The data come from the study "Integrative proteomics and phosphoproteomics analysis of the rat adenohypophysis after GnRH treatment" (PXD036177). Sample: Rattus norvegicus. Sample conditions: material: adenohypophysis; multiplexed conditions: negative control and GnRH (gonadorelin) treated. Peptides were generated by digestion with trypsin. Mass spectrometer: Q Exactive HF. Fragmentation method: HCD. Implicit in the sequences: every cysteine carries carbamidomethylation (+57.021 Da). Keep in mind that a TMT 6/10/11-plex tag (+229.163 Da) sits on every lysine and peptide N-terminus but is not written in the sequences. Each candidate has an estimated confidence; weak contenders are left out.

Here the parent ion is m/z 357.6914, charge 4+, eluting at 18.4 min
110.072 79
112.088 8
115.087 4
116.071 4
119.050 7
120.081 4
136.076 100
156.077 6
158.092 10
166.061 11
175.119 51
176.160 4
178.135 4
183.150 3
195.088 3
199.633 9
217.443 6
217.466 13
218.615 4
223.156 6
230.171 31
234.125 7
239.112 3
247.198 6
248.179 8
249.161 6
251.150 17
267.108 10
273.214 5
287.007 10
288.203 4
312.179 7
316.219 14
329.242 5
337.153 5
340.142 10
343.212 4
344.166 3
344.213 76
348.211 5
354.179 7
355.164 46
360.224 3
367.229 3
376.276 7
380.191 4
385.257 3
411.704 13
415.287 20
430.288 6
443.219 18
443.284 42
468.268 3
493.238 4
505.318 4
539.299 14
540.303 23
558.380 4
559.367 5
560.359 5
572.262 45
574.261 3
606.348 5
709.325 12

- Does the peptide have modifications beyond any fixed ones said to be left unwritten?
  No, none.

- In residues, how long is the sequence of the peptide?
  9 residues long.

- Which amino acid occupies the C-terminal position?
  Arginine, symbol R.

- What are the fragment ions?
  110.072 imm H
112.088 imm R-NH3
136.076 imm Y
158.092 y1-NH3+
175.119 y1+
223.156 internal-LH-CO
230.171 intact tag
239.112 internal-HE-CO
251.150 internal-LH
267.108 internal-HE
312.179 y2+
316.219 a1+
344.213 b1+
355.164 y5++
380.191 internal-LHE
411.704 y6++
415.287 a2+
443.219 y3+
443.284 b2+
493.238 y7++
572.262 y4+
606.348 b3+
709.325 y5+

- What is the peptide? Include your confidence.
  {"NVYLHEMHR": "99%"}

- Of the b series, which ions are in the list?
  b1, b2 and b3.

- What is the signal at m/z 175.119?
  The ion y1+ gives the peak at m/z 175.119; it corresponds to the last residue (R), charge 1+.